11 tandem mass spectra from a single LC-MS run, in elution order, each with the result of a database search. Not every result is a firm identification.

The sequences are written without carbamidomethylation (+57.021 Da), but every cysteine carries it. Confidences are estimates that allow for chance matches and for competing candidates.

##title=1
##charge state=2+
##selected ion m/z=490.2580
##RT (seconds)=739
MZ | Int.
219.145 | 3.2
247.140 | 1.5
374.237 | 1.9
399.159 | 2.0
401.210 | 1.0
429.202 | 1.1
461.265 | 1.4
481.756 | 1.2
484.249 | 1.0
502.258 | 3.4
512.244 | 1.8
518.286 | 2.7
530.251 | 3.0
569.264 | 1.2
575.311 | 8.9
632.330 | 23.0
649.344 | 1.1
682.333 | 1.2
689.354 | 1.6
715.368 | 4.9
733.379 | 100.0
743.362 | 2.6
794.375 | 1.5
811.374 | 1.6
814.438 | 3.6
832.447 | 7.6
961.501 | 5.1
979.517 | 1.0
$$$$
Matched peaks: 733.379 -> y7+ | 715.368 -> y7-H2O+ | 219.145 -> a2+ | 247.140 -> b2+ | 481.756 -> p-NH3++ | 979.517 -> p+
Call: VFSNQSLGK [speculative]

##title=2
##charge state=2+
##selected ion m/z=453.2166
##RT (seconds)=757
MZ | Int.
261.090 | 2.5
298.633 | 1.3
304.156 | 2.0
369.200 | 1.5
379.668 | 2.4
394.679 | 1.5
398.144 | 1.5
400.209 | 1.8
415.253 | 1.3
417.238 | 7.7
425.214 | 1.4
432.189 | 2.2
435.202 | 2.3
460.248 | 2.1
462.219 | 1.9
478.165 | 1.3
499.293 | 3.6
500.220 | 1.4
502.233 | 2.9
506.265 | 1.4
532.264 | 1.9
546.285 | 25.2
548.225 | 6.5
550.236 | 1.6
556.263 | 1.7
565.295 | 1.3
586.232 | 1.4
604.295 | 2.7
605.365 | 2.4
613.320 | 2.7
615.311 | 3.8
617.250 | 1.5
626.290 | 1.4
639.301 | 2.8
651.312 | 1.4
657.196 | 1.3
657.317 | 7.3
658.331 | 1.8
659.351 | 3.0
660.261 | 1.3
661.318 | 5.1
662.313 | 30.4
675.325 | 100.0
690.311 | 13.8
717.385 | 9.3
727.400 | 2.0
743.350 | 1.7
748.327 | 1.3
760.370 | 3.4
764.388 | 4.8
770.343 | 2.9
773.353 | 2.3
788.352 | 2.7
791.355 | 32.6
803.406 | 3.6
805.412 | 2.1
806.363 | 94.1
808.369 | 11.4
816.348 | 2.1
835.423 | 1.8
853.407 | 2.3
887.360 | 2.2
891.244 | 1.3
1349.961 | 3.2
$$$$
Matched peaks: 675.325 -> y5+ | 806.363 -> y6+ | 546.285 -> y4+ | 417.238 -> y3+ | 657.317 -> y5-H2O+ | 788.352 -> y6-H2O+ | 261.090 -> int ME | 304.156 -> y2+ | 400.209 -> y3-NH3+ | 394.679 -> y6-H2O++
Call: VMEEIER [firm]
Modified residues: none | Monoisotopic mass: 904.4324 Da | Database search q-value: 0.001 | Species: Periconia digitata

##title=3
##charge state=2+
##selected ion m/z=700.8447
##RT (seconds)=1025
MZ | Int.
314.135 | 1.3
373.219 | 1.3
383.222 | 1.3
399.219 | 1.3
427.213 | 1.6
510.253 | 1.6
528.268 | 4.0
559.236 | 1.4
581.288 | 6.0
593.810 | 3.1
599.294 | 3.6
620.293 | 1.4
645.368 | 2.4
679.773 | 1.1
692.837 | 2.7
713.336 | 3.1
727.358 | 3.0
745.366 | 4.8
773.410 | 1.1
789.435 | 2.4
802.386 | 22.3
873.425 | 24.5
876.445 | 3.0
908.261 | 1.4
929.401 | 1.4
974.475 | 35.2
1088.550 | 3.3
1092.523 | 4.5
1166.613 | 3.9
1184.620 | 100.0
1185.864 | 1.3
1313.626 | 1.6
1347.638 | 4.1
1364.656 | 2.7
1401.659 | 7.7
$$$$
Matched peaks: 1184.620 -> y12+ | 974.475 -> y10+ | 873.425 -> y9+ | 802.386 -> y8+ | 581.288 -> b6-H2O+ | 745.366 -> y7+ | 528.268 -> b5+ | 1166.613 -> y12-H2O+ | 599.294 -> b6+ | 727.358 -> b8+ | 1313.626 -> y13+ | 510.253 -> b5-H2O+ | 427.213 -> b4+ | 929.401 -> b10+ | 314.135 -> b3+ | 399.219 -> a4+
Call: SEPITAGASDVEPK [firm]
Modified residues: none | Monoisotopic mass: 1399.6831 Da | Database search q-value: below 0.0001 | Species: Periconia digitata

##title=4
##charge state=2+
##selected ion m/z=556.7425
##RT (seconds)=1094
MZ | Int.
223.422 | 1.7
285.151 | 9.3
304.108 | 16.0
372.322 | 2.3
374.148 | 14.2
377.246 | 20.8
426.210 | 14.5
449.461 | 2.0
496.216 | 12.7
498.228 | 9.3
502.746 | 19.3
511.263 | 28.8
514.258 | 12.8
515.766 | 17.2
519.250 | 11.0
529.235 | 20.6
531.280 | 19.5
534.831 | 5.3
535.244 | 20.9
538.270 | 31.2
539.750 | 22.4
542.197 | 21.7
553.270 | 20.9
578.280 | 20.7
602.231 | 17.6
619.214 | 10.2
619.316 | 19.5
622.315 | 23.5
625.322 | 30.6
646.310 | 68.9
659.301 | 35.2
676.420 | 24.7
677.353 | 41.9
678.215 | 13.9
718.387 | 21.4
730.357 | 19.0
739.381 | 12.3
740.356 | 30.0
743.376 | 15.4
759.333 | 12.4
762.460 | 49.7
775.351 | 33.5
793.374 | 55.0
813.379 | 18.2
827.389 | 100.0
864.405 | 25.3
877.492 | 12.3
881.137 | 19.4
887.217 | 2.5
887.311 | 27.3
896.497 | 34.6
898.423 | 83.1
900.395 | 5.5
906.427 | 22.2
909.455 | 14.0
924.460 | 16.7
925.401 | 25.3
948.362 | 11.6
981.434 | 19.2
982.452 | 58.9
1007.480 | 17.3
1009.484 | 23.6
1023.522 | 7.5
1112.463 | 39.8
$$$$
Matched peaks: 646.310 -> y6+ | 793.374 -> y7+ | 906.427 -> y8-H2O+ | 531.280 -> y5+ | 981.434 -> y9+ | 514.258 -> y5-NH3+ | 948.362 -> b9-H2O+
Call: MGMFDANAQK [good]
Modified residues: none | Monoisotopic mass: 1111.4791 Da | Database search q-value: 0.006 | Species: Periconia digitata

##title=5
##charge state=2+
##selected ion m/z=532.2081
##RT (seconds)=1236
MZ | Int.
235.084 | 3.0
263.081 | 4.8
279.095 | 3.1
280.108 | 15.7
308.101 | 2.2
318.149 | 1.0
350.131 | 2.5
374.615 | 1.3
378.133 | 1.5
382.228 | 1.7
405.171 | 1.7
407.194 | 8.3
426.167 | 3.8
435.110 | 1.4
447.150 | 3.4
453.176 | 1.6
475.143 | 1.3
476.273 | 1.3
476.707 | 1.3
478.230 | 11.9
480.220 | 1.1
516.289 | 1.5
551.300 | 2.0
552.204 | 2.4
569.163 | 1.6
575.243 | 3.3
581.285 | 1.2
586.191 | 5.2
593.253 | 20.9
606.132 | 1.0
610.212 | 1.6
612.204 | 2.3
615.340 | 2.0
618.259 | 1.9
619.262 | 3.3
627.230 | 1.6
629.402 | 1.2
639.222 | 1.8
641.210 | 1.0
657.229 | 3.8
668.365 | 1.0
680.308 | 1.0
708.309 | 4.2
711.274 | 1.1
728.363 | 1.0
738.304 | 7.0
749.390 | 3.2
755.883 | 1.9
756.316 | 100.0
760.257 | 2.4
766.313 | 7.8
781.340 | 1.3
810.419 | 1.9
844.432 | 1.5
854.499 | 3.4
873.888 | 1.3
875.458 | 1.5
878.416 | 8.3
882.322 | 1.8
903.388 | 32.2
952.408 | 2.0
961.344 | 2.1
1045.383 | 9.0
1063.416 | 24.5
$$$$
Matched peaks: 756.316 -> y6+ | 903.388 -> y7+ | 1063.416 -> p+ | 593.253 -> y5+ | 280.108 -> a2+ | 478.230 -> y4+ | 407.194 -> y3+ | 738.304 -> y6-H2O+ | 586.191 -> b4+ | 657.229 -> b5+ | 447.150 -> int DAME | 575.243 -> y5-H2O+ | 279.095 -> int YD | 350.131 -> int YDA | 308.101 -> b2+ | 639.222 -> b5-H2O+
Call: CFYDAMEK [firm]
Modified residues: only the fixed ones | Monoisotopic mass: 1062.4151 Da | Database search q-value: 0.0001 | Species: Periconia digitata

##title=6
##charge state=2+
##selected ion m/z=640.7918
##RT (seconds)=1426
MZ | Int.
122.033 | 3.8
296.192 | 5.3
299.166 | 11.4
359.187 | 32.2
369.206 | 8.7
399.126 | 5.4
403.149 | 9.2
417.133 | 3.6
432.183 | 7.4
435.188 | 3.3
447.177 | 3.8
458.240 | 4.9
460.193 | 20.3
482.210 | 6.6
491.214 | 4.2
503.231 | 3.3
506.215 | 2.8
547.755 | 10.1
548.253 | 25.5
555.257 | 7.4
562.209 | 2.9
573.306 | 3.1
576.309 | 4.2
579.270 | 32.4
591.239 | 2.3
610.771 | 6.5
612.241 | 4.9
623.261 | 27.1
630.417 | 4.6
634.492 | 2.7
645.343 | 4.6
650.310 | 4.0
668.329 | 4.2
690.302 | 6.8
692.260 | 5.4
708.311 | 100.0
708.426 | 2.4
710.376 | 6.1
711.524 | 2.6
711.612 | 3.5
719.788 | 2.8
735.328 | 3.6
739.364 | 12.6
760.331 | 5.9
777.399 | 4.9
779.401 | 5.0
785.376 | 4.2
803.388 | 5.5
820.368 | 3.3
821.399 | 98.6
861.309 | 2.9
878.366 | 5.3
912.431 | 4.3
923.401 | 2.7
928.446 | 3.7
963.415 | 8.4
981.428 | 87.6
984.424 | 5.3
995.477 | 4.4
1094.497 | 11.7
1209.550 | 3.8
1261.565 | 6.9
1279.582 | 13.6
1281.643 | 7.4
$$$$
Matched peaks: 708.311 -> y6+ | 821.399 -> y7+ | 981.428 -> y8+ | 579.270 -> y5+ | 359.187 -> y3+ | 460.193 -> b4+ | 1094.497 -> y9+ | 547.755 -> y9++ | 963.415 -> y8-H2O+ | 555.257 -> b5-H2O+ | 432.183 -> a4+ | 690.302 -> y6-H2O+ | 482.210 -> y8-H2O++ | 803.388 -> y7-H2O+ | 491.214 -> y8++ | 1209.550 -> y10+
Call: ADLCIEGYPDK [firm]
Modified residues: only the fixed ones | Monoisotopic mass: 1279.5755 Da | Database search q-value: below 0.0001 | Species: Periconia digitata

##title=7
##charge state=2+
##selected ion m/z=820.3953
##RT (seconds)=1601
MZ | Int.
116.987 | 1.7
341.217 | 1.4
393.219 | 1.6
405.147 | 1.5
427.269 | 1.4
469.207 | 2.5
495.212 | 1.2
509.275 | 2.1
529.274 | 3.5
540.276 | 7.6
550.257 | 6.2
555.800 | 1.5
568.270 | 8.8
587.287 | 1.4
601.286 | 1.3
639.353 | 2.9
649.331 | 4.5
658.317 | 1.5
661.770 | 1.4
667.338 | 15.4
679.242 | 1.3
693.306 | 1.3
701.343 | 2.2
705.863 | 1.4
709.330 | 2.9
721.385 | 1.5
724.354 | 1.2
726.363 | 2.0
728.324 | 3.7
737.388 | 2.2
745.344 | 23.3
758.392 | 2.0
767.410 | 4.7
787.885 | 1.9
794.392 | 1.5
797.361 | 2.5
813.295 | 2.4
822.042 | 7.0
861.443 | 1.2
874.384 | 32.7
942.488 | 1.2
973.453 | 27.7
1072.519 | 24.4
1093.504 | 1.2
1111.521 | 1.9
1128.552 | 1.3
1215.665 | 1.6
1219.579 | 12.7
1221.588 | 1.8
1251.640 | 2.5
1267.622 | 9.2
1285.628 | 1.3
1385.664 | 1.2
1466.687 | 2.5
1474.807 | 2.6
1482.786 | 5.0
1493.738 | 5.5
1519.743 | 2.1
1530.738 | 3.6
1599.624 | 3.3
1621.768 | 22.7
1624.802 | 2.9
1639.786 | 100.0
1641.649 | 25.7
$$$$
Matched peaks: 1639.786 -> p+ | 874.384 -> y7+ | 973.453 -> y8+ | 1072.519 -> y9+ | 745.344 -> y6+ | 667.338 -> b6+ | 1219.579 -> y10+ | 1267.622 -> b11+ | 568.270 -> b5+ | 540.276 -> a5+ | 550.257 -> b5-H2O+ | 649.331 -> b6-H2O+ | 728.324 -> y6-NH3+ | 529.274 -> y4+ | 469.207 -> int GTYF | 1466.687 -> y12-NH3+ | 509.275 -> int YFVV | 1111.521 -> b10+ | 658.317 -> y5+ | 601.286 -> y10-H2O++ | 1093.504 -> b10-H2O+
Call: VGTYFVVESERPQE [firm]
Modified residues: none | Monoisotopic mass: 1638.7890 Da | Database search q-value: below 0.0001 | Species: Periconia digitata

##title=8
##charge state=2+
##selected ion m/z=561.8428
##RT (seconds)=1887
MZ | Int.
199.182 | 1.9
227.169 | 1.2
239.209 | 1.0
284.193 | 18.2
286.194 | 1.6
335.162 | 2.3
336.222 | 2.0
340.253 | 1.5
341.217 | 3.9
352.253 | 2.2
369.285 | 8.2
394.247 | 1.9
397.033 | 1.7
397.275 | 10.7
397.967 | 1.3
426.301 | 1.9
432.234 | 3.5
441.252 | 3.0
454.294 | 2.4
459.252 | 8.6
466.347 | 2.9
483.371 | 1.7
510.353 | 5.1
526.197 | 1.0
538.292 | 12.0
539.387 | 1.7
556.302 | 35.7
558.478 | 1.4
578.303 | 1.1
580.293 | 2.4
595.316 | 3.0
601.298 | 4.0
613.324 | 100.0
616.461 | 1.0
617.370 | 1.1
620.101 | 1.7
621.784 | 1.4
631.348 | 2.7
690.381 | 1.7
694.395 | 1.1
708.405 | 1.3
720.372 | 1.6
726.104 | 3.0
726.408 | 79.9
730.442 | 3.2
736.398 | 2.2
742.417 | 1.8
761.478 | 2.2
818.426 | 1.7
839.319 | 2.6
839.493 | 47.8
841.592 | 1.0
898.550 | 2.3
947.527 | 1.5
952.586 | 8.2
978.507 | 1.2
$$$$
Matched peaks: 613.324 -> y7+ | 726.408 -> y8+ | 839.493 -> y9+ | 556.302 -> y6+ | 284.193 -> b3+ | 538.292 -> y6-H2O+ | 397.275 -> b4+ | 459.252 -> y5+ | 952.586 -> y10+ | 369.285 -> a4+ | 510.353 -> b5+ | 595.316 -> y7-H2O+ | 761.478 -> b8+ | 340.253 -> int ILL | 708.405 -> y8-H2O+
Call: GILLIGPPGTGK [firm]
Modified residues: none | Monoisotopic mass: 1121.6808 Da | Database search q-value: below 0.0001 | Species: Periconia digitata

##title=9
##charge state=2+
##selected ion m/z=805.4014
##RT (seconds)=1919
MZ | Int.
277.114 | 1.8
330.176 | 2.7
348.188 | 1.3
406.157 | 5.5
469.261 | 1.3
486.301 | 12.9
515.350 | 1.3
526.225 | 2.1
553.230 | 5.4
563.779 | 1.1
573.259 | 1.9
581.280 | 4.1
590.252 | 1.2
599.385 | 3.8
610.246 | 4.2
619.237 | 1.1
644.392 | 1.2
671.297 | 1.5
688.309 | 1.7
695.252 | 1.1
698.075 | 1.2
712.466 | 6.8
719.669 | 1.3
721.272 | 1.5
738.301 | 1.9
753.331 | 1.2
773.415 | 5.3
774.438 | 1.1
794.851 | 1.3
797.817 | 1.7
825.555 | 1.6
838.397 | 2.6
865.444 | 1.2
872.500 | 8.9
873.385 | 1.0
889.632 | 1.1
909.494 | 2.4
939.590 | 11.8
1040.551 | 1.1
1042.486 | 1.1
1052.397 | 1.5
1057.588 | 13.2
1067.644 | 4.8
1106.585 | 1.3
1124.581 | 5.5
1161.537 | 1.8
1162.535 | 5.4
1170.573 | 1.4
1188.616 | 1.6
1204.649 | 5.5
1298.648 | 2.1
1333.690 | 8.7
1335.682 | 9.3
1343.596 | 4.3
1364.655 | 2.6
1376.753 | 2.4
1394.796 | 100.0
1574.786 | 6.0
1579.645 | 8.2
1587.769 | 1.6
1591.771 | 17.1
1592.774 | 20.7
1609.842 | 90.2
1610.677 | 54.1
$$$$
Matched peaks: 1057.588 -> y10+ | 872.500 -> y8+ | 1333.690 -> y12+ | 406.157 -> b3+ | 1204.649 -> y11+ | 553.230 -> b4+ | 610.246 -> b5+ | 738.301 -> b6+ | 277.114 -> b2+ | 721.272 -> b6-NH3+ | 515.350 -> y5+ | 644.392 -> y6+ | 1040.551 -> y10-NH3+
Call: FEEFGQVEEAVVVK [good]
Modified residues: none | Monoisotopic mass: 1608.8035 Da | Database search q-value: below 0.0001 | Species: Periconia digitata

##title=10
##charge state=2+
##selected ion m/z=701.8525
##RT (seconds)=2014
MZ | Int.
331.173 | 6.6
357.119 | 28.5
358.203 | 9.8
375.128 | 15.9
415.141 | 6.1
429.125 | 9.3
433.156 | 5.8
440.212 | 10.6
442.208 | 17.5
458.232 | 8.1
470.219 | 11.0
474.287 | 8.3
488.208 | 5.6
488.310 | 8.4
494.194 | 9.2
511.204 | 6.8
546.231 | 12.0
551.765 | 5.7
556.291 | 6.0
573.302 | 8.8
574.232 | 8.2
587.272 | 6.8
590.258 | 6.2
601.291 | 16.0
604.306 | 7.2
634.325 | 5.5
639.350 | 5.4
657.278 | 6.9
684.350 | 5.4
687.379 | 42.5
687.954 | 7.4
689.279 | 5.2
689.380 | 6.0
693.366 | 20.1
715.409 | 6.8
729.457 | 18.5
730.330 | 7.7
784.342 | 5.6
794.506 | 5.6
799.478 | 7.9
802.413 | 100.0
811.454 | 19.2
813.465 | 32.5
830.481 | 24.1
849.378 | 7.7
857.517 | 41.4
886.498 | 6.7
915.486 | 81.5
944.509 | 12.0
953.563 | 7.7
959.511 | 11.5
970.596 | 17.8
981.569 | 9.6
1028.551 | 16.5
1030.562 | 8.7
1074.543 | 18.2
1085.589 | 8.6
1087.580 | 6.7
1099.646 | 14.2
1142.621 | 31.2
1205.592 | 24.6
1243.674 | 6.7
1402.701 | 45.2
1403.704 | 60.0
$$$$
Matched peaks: 802.413 -> y8+ | 915.486 -> y9+ | 687.379 -> y7+ | 1142.621 -> y12+ | 357.119 -> b4-H2O+ | 1028.551 -> y10+ | 601.291 -> b6+ | 375.128 -> b4+ | 573.302 -> y6-NH3+ | 1085.589 -> y11+ | 488.208 -> b5+
Call: EMGGIIDPGMLAAK [good]
Modified residues: none | Monoisotopic mass: 1401.6996 Da | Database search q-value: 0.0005 | Species: Periconia digitata

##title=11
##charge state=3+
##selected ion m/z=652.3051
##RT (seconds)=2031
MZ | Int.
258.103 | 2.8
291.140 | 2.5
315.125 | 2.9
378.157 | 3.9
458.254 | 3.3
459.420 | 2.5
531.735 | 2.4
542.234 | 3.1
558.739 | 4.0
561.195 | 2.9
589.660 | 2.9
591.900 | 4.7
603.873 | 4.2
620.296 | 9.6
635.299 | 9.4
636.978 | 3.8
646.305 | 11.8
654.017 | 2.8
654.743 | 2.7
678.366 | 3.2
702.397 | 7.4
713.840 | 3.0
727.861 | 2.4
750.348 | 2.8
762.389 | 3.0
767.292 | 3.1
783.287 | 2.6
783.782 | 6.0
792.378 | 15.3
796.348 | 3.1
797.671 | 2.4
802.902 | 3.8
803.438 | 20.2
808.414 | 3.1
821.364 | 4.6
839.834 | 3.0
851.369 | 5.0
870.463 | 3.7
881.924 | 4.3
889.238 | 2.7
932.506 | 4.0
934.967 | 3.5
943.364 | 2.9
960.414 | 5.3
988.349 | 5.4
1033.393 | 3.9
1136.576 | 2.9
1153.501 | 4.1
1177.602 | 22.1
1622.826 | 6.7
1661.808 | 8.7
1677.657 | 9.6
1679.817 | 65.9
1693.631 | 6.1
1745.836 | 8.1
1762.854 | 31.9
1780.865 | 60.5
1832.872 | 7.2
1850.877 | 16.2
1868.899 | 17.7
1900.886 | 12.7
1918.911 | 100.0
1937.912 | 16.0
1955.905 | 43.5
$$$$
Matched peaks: 1679.817 -> y15+ | 1780.865 -> y16+ | 1762.854 -> y16-H2O+ | 803.438 -> y7+ | 1850.877 -> y17-NH3+ | 646.305 -> p-H2O+++ | 1661.808 -> y15-H2O+ | 702.397 -> y6+ | 881.924 -> y16-H2O++ | 802.902 -> y14-H2O++ | 315.125 -> b4-H2O+ | 1136.576 -> y10+ | 258.103 -> b3-H2O+
Call: SSTGTTHFGFETIEEALK [good]
Modified residues: none | Monoisotopic mass: 1953.9320 Da | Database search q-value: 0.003 | Species: Periconia digitata

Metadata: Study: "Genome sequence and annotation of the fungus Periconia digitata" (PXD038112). Species sampled: Periconia digitata. Conditions of this sample: strain: Y3 (CNCM I-4278); material: mycelium. Digestion: trypsin. Mass spectrometer used: timsTOF Pro.